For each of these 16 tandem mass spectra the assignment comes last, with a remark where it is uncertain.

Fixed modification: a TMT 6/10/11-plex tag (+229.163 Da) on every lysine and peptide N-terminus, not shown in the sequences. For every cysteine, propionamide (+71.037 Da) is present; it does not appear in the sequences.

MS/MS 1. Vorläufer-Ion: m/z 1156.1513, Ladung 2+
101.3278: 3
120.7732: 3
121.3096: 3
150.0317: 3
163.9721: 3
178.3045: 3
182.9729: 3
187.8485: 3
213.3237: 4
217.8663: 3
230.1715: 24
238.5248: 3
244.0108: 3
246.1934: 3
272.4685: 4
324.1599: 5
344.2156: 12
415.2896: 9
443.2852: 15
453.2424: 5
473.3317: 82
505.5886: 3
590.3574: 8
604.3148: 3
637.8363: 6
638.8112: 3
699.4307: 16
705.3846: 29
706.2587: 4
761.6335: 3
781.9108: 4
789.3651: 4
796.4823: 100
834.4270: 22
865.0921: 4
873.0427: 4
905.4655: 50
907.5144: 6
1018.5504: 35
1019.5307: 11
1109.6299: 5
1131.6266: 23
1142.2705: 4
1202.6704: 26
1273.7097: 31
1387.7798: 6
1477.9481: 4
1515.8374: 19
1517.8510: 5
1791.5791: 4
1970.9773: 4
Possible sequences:
#1 NVFDEAILAALEPPEPK (99%)
Mods: only the fixed ones
Formula: C101[13C]8H173N21[15N]2O31
Residues the ladder does not order: L11-E12, P14-E15, P16-K17
Ion assignments: 230.17 [cleaved tag]; 324.16 [internal EPP]; 344.22 [b1]; 415.29 [a2]; 443.29 [b2]; 473.33 [y2]; 590.36 [b3]; 699.43 [y4]; 705.38 [b4]; 796.48 [y5]; 834.43 [b5]; 905.47 [b6]; 907.51 [y6-18]; 1018.55 [b7]; 1131.63 [b8]; 1202.67 [b9]; 1273.71 [b10]; 1515.84 [b12]

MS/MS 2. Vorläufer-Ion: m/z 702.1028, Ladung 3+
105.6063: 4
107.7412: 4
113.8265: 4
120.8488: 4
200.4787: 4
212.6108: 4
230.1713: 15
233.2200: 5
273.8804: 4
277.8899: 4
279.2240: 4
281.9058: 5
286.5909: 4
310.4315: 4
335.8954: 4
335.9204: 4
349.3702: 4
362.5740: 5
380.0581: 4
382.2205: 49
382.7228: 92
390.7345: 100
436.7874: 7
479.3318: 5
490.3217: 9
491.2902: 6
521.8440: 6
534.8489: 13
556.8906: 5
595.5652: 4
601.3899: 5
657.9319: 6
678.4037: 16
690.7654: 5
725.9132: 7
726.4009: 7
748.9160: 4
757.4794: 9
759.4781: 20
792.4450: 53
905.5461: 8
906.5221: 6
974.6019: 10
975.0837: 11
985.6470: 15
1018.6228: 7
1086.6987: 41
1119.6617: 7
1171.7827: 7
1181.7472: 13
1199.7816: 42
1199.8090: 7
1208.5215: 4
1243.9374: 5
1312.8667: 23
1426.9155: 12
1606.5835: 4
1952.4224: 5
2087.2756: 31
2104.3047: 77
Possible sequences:
#1 KGDILTLLNSTNK (99%)
Mods: only the fixed ones
Formula: C85[13C]12H169N20[15N]3O27
Residues the ladder does not order: K1-D3, N12-K13
Ion assignments: 230.17 [cleaved tag]; 436.79 [b4^2]; 490.32 [y2]; 534.85 [b6-18^2]; 678.40 [y4]; 757.48 [b10^2]; 759.48 [b3]; 792.45 [y5]; 985.65 [b5]; 1018.62 [y7]; 1086.70 [b6]; 1119.66 [y8]; 1171.78 [a7]; 1199.78 [b7]; 1312.87 [b8]; 1426.92 [b9]; 2104.30 [precursor]

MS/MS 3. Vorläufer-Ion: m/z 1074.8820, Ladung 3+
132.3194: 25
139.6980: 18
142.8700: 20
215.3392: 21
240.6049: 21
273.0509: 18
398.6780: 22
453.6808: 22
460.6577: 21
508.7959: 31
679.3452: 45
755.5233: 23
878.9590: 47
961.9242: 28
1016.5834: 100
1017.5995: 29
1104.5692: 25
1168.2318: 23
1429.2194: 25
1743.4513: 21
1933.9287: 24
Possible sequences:
#1 AYHEQLSVAEITNACFEPANQMVK (60%)
#2 something else (40%)
Ion assignments: 508.80 [y7^2]; 679.35 [b10^2]; 878.96 [b14^2]; 1016.58 [y7]

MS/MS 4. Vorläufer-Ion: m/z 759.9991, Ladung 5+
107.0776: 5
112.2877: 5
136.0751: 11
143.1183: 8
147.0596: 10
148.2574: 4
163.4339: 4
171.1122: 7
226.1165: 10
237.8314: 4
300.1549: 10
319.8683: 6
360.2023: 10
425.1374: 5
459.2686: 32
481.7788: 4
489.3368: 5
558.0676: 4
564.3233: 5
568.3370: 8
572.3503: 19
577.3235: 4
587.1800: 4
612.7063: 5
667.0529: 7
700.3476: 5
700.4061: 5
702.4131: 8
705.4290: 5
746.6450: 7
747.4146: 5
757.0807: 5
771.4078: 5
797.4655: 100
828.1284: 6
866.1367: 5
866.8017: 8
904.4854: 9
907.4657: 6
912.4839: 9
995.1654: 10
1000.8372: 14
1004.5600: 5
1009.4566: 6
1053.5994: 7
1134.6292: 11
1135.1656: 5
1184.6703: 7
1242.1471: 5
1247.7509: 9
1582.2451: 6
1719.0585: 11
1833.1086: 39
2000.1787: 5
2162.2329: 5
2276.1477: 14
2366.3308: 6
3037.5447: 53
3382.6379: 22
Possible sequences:
#1 HLTPITLELGGKNPCYVDDNCDPQIVANR (90%)
Mods: only the fixed ones
Formula: C159[13C]8H269N43[15N]2O51S2
Residues the ladder does not order: H1-L9, G10-K12, P14-V17, N20-C21, A27-R29
Ion assignments: 136.08 [immonium Y]; 143.12 [internal LG-28]; 171.11 [internal LG]; 226.12 [internal PQ]; 300.15 [internal ELG]; 360.20 [y3]; 459.27 [y4]; 572.35 [y5]; 700.41 [y6]; 797.47 [y7]; 866.14 [b19^3]; 912.48 [y8]; 1247.75 [b9]; 1719.06 [b12]; 1833.11 [b13]; 2366.33 [b17]

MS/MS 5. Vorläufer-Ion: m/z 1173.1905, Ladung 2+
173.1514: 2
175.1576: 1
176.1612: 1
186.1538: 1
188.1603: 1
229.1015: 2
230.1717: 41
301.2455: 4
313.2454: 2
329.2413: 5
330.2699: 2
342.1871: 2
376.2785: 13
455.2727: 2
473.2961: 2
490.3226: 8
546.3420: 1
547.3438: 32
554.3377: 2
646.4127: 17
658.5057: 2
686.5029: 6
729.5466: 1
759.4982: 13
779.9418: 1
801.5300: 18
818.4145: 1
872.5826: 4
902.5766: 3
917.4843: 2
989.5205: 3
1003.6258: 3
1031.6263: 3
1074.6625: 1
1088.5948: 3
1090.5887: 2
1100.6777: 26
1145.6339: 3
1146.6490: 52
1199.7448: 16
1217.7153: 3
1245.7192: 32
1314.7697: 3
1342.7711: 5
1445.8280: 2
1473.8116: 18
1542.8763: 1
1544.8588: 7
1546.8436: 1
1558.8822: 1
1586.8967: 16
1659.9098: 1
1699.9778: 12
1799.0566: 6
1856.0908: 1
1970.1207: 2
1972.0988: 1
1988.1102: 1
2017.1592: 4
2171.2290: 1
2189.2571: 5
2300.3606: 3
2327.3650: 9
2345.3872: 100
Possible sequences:
#1 VKDTEDVPMILVGNK (99%)
Mods: only the fixed ones
Formula: C96[13C]12H184N21[15N]3O30S
Residues the ladder does not order: none
Ion assignments: 229.10 [internal PM]; 230.17 [cleaved tag]; 301.25 [a1]; 329.24 [b1]; 342.19 [internal PMI]; 376.28 [y1]; 455.27 [internal PMIL]; 473.30 [y2-17]; 490.32 [y2]; 547.34 [y3]; 554.34 [internal PMILV]; 646.41 [y4]; 658.51 [a2]; 686.50 [b2]; 759.50 [y5]; 801.53 [b3]; 872.58 [y6]; 902.58 [b4]; 1003.63 [y7]; 1031.63 [b5]; 1100.68 [y8]; 1146.65 [b6]; 1199.74 [y9]; 1217.72 [a7]; 1245.72 [b7]; 1314.77 [y10]; 1342.77 [b8]; 1473.81 [b9]; 1544.86 [y12]; 1586.90 [b10]; 1699.98 [b11]; 1799.06 [b12]; 1970.12 [b14]; 2017.16 [y14]; 2345.39 [precursor]

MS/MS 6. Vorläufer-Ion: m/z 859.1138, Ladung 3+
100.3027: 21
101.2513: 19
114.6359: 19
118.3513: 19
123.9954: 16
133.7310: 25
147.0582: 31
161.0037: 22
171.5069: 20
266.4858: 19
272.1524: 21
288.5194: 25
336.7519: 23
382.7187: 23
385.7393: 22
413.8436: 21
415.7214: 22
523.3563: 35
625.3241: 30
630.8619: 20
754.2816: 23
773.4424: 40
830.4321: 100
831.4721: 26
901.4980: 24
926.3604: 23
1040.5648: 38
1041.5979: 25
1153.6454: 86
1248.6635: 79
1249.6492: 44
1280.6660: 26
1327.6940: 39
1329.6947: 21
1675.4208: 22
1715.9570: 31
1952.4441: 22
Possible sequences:
#1 SQQQEPLLCPSYQSYFK (90%)
Mods: only the fixed ones
Formula: C111[13C]8H181N25[15N]2O34S
Residues the ladder does not order: S1-E5, P6-L7, P10-Y12, S14-K17
Ion assignments: 773.44 [y4]; 830.43 [b5]; 901.50 [y5]; 1040.56 [b7]; 1153.65 [b8]; 1248.66 [y8]; 1327.69 [b9]

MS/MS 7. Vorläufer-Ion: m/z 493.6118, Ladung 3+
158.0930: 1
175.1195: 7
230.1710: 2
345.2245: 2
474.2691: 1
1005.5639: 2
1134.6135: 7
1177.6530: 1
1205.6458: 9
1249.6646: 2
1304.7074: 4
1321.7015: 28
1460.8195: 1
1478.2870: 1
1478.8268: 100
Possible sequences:
#1 DKSSEEAVR (99%)
Mods: only the fixed ones
Formula: C56[13C]8H109N15[15N]2O22
Residues the ladder does not order: D1-E5
Ion assignments: 158.09 [y1-17]; 175.12 [y1]; 230.17 [cleaved tag]; 345.22 [y3]; 474.27 [y4]; 1005.56 [b5]; 1134.61 [b6]; 1177.65 [a7]; 1205.65 [b7]; 1304.71 [b8]; 1478.83 [precursor]

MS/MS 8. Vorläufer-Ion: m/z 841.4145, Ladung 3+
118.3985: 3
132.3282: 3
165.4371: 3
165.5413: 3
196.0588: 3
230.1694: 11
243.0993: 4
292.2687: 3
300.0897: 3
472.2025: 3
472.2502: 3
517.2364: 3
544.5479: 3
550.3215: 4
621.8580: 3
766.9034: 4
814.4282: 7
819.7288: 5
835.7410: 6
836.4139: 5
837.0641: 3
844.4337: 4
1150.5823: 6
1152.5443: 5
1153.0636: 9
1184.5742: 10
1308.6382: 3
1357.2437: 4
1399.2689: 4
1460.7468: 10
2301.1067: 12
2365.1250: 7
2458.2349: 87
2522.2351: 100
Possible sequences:
#1 SENKNEGQDAM(ox)MYCK (55%)
#2 something else (45%)
Ion assignments: 230.17 [cleaved tag]; 550.32 [y2]; 835.74 [precursor-17^3]; 844.43 [y4]; 1460.75 [b9]; 2522.24 [precursor]

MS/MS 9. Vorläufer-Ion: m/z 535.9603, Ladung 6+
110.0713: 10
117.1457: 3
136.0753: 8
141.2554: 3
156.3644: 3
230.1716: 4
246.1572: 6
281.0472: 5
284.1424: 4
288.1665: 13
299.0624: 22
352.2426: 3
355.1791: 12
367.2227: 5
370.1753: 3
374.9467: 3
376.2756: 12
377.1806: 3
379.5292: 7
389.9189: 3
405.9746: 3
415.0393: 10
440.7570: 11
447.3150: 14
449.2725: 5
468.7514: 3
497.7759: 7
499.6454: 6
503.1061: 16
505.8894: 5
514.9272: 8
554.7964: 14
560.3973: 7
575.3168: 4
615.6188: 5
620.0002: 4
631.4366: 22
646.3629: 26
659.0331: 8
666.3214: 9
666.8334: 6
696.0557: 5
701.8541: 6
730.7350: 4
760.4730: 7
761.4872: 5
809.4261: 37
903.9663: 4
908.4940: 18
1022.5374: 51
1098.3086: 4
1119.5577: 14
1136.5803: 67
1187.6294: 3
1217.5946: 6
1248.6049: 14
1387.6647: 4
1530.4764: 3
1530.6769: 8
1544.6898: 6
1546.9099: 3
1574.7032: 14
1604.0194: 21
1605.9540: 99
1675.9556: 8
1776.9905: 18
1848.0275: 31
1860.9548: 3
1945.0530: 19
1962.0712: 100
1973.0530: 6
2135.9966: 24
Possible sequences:
#1 HHAAYVNNLNATEEKYHEALAK (99%)
Mods: only the fixed ones
Formula: C135[13C]12H227N36[15N]3O41
Residues the ladder does not order: H1-A3, E14-Y16
Ion assignments: 110.07 [immonium H]; 136.08 [immonium Y]; 230.17 [cleaved tag]; 288.17 [b3^2]; 376.28 [y1]; 377.18 [internal YVN]; 379.53 [b8^3]; 440.76 [y6-17^2]; 447.32 [y2]; 449.27 [y6^2]; 560.40 [y3]; 631.44 [y4]; 646.36 [b4]; 760.47 [y5]; 809.43 [b5]; 908.49 [b6]; 1022.54 [b7]; 1119.56 [b8-17]; 1136.58 [b8]; 1546.91 [y9]; 1675.96 [y10]; 1776.99 [y11]; 1848.03 [y12]; 1945.05 [y13-17]; 1962.07 [y13]

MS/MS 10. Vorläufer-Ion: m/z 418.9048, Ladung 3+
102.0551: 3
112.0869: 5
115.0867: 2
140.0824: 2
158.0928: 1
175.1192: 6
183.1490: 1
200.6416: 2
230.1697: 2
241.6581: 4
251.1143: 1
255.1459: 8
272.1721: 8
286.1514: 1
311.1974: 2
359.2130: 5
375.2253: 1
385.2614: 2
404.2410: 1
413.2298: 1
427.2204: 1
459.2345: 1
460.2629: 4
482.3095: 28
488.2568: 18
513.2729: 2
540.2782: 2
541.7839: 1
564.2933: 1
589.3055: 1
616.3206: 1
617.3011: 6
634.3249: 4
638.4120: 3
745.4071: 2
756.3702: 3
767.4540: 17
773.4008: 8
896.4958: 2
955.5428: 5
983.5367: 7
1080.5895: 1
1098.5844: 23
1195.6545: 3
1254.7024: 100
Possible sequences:
#1 EEERPLPR (99%)
Mods: only the fixed ones
Formula: C51[13C]4H92N15[15N]O17
Residues the ladder does not order: P5-L6
Ion assignments: 102.06 [immonium E]; 112.09 [immonium R-17]; 158.09 [y1-17]; 175.12 [y1]; 230.17 [cleaved tag]; 241.66 [y4^2]; 255.15 [y2-17]; 272.17 [y2]; 286.15 [internal ER]; 311.20 [y5-17^2]; 359.21 [b1]; 375.23 [y6-18^2]; 413.23 [precursor-17^3]; 427.22 [b5-17^2]; 460.26 [a2]; 482.31 [y4]; 488.26 [b2]; 589.31 [a3]; 617.30 [b3]; 638.41 [y5]; 745.41 [a4]; 756.37 [b4-17]; 767.45 [y6]; 773.40 [b4]; 896.50 [y7]; 955.54 [a6]; 983.54 [b6]; 1080.59 [b7]; 1254.70 [precursor]

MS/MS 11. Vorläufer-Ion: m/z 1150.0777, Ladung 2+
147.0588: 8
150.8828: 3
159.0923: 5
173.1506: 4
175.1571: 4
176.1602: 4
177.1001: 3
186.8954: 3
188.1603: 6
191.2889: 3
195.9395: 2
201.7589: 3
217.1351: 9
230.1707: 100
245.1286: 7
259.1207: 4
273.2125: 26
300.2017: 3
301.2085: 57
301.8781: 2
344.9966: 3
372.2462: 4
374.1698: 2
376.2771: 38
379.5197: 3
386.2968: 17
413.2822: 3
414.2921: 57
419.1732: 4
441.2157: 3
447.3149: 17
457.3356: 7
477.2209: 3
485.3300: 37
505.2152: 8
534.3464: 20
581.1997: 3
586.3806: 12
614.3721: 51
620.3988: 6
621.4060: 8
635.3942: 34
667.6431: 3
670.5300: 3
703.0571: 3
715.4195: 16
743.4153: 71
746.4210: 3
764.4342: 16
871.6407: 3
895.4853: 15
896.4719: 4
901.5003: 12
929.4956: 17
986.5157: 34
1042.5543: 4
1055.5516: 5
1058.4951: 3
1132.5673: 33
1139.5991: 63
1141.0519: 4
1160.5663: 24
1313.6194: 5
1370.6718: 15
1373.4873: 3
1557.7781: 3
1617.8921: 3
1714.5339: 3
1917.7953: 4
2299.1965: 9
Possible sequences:
#1 ALAEEWGCPFMETSAK (99%)
Mods: only the fixed ones
Formula: C97[13C]8H161N21[15N]2O30S2
Residues the ladder does not order: none
Ion assignments: 159.09 [immonium W]; 217.14 [internal PF-28]; 230.17 [cleaved tag]; 245.13 [internal PF]; 273.21 [a1]; 301.21 [b1]; 376.28 [y1]; 386.30 [a2]; 414.29 [b2]; 419.17 [internal CPF]; 447.31 [y2]; 457.34 [a3]; 485.33 [b3]; 505.22 [internal PFME]; 534.35 [y3]; 586.38 [a4]; 614.37 [b4]; 635.39 [y4]; 715.42 [a5]; 743.42 [b5]; 746.42 [y5-18]; 764.43 [y5]; 895.49 [y6]; 901.50 [a6]; 929.50 [b6]; 986.52 [b7]; 1042.55 [y7]; 1132.57 [a8]; 1139.60 [y8]; 1160.57 [b8]; 1370.67 [y10]

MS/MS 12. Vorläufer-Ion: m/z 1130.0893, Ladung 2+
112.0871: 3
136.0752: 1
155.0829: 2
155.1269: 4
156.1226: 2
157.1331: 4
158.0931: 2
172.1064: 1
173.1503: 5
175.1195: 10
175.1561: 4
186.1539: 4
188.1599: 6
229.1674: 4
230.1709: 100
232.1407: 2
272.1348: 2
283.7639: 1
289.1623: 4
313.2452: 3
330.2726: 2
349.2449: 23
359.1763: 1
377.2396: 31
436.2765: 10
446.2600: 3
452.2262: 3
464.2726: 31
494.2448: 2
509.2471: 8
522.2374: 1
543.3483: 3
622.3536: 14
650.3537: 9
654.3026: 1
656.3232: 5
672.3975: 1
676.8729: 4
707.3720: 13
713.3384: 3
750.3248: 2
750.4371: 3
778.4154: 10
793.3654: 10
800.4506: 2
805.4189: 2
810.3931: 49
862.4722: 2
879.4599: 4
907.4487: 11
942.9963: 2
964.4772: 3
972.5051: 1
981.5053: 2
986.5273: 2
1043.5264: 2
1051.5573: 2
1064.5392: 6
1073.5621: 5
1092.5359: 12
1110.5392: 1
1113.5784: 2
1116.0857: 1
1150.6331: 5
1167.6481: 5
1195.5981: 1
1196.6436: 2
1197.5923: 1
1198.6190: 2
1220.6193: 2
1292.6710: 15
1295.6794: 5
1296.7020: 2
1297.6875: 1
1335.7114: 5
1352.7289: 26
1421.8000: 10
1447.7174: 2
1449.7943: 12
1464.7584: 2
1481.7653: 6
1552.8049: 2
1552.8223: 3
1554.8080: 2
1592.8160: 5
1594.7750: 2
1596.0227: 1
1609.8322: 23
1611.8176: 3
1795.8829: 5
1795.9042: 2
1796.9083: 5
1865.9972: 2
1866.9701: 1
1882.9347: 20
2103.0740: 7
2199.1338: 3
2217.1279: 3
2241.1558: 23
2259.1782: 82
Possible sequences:
#1 FSWGAEGQKPGFGYGGR (99%)
Mods: only the fixed ones
Formula: C99[13C]8H153N25[15N]2O27
Residues the ladder does not order: none
Ion assignments: 112.09 [immonium R-17]; 136.08 [immonium Y]; 155.08 [internal PG]; 158.09 [y1-17]; 175.12 [y1]; 230.17 [cleaved tag]; 232.14 [y2]; 272.13 [y3-17]; 289.16 [y3]; 349.24 [a1]; 377.24 [b1]; 436.28 [a2]; 446.26 [b2-18]; 452.23 [y4]; 464.27 [b2]; 509.25 [y5]; 522.24 [internal PGFGY]; 543.35 [internal GQK]; 622.35 [a3]; 650.35 [b3]; 656.32 [y6]; 676.87 [y11^2]; 707.37 [b4]; 713.34 [y7]; 778.42 [b5]; 793.37 [y8-17]; 805.42 [y14^2]; 810.39 [y8]; 879.46 [a6]; 907.45 [b6]; 964.48 [b7]; 1064.54 [a8]; 1092.54 [b8]; 1150.63 [y9-17]; 1167.65 [y9]; 1335.71 [y11-17]; 1352.73 [y11]; 1421.80 [a9]; 1449.79 [b9]; 1464.76 [y12-17]; 1481.77 [y12]; 1552.80 [y13]; 1592.82 [y14-17]; 1609.83 [y14]; 1795.90 [y15]; 1882.93 [y16]; 2259.18 [precursor]

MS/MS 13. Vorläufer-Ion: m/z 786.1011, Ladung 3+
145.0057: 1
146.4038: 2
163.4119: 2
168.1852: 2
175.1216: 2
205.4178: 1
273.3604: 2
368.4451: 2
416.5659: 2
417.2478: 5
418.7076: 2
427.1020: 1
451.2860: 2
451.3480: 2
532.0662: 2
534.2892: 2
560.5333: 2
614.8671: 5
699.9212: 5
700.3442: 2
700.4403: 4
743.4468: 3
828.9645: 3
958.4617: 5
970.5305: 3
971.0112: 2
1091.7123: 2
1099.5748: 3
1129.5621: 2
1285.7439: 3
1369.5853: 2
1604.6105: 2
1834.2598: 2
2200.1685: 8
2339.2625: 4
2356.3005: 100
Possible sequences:
#1 LKTSPNEGLSGNPADLER (90%)
Mods: only the fixed ones
Formula: C95[13C]8H172N26[15N]2O34
Residues the ladder does not order: L1-E7, G11-N12, P13-D15, L16-E17
Ion assignments: 175.12 [y1]; 417.25 [y3]; 614.87 [b7^2]; 699.92 [b9^2]; 743.45 [b10^2]; 828.96 [b12^2]; 958.46 [y9]; 970.53 [b15^2]; 1285.74 [b8]; 2356.30 [precursor]

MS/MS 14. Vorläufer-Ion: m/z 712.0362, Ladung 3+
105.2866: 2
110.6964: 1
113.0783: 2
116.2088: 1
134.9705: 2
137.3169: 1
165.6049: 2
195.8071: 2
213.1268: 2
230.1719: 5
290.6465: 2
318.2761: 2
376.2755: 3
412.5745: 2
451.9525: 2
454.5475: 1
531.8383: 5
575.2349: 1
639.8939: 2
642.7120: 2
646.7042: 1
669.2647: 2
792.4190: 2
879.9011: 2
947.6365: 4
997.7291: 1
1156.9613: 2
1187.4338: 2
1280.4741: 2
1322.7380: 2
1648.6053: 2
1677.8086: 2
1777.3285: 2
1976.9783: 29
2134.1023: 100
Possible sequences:
#1 CFCMTDDKVDK (90%)
Mods: only the fixed ones
Formula: C83[13C]12H155N18[15N]3O27S3
Residues the ladder does not order: C1-F2, C3-D6, K8-D10
Ion assignments: 230.17 [cleaved tag]; 376.28 [y1]; 531.84 [y5^2]; 792.42 [y9^2]; 879.90 [b10^2]; 947.64 [y4]; 2134.10 [precursor]

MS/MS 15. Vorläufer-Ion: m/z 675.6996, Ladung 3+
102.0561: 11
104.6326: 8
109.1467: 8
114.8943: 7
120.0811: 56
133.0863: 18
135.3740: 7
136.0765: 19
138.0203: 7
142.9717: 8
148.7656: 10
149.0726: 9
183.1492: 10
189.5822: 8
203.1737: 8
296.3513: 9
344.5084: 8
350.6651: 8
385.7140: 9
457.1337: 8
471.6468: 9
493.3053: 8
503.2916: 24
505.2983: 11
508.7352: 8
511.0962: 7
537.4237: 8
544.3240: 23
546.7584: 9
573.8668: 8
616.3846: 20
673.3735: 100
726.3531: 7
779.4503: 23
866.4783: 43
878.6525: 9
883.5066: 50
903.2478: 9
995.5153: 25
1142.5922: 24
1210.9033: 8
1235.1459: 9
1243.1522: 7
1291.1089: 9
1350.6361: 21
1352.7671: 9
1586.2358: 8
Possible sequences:
#1 SNLEPLFESYITNLR (99%)
Mods: only the fixed ones
Formula: C89[13C]4H146N21[15N]O28
Residues the ladder does not order: S1-L3, P5-L6, T12-R15
Ion assignments: 102.06 [immonium E]; 120.08 [immonium F]; 136.08 [immonium Y]; 503.29 [y4]; 544.32 [b3]; 616.38 [y5]; 673.37 [b4]; 779.45 [y6]; 866.48 [y7]; 883.51 [b6]; 995.52 [y8]; 1142.59 [y9]

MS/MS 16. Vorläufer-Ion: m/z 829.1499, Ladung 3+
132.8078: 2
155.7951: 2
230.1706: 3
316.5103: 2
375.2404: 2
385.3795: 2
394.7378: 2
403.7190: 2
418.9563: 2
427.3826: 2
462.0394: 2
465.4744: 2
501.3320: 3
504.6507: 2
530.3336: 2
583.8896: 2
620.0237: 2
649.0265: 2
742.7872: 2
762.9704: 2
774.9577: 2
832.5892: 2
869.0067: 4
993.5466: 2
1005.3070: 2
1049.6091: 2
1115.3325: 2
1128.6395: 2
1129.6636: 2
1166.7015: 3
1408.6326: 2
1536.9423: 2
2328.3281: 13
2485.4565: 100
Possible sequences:
#1 TGLFTPDMAFETIVKK (90%)
Mods: only the fixed ones
Formula: C107[13C]12H192N21[15N]3O30S
Residues the ladder does not order: T1-G2, F4-T5, P6-D7, M8-I13, V14-K16
Ion assignments: 230.17 [cleaved tag]; 501.33 [b3]; 762.97 [y9^2]; 832.59 [y3]; 869.01 [y11^2]; 1049.61 [y14^2]; 2485.46 [precursor]

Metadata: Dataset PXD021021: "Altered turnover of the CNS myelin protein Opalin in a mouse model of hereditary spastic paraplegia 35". Material from Mus musculus was analysed. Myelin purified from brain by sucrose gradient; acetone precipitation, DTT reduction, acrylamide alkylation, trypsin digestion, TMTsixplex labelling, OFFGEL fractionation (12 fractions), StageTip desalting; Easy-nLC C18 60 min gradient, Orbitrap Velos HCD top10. Digest: trypsin. Note that the instrument was LTQ Orbitrap Velos. Note that fragments of known charge are reported as if singly charged.